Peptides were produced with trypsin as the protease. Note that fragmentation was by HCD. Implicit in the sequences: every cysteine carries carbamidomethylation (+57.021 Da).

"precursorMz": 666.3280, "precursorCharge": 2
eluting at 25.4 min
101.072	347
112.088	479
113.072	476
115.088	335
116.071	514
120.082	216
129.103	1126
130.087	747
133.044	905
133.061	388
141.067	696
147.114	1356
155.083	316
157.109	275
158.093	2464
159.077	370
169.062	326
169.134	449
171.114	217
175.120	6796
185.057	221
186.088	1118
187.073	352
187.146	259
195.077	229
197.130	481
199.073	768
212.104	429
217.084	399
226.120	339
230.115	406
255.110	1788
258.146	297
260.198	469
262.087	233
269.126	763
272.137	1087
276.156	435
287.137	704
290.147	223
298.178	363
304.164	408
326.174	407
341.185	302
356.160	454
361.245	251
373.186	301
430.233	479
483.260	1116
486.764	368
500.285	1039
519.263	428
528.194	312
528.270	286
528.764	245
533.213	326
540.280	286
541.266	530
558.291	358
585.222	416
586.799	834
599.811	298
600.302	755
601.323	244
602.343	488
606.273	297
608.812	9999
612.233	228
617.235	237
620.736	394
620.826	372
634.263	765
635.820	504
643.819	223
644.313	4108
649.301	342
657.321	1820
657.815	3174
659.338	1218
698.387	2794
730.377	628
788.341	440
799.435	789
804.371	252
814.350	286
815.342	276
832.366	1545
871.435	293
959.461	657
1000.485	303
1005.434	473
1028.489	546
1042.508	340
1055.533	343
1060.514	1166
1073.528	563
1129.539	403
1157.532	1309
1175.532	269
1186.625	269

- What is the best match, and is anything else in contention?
  1. DRTCTPTPVER | 0.99

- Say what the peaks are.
  imm. R-NH3 112.088, imm. C(cam) 133.044, y1-H2O 157.109, y1-NH3 158.093, int PV-CO 169.134, y1 175.120, int PV 197.130, b2-NH3 255.110, int TC 262.087, b2 272.137, y2-NH3 287.137, int TPV 298.178, y2 304.164, int PVE 326.174, y6-NH3^2 341.185, b3-NH3 356.160, b3 373.186, y4-NH3 483.260, y4 500.285, b4 533.213, y10-H2O^2 599.811, y10-NH3^2 600.302, a5 606.273, y10^2 608.812, b5-NH3 617.235, b5 634.263, p-H2O^2 657.321, p-NH3^2 657.815, y6 698.387, y7 799.435, a7 804.371, b7-H2O 814.350, b7-NH3 815.342, b7 832.366, y8 959.461, b9 1028.489, y9-H2O 1042.508, y9 1060.514, a10 1129.539, b10 1157.532

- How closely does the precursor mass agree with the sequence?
  The mass error is +8.6 ppm, as the calculated m/z is 666.3223.

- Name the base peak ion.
  Assignment for m/z 608.812: y10^2, i.e. the last 10 residues (RTCTPTPVER), charge 2+.

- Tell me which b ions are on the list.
  b2, b3, b4, b5, b7, b9 and b10.

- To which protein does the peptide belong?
  Dihydropyrimidinase (DPYS, Q14117), residues 480 to 490.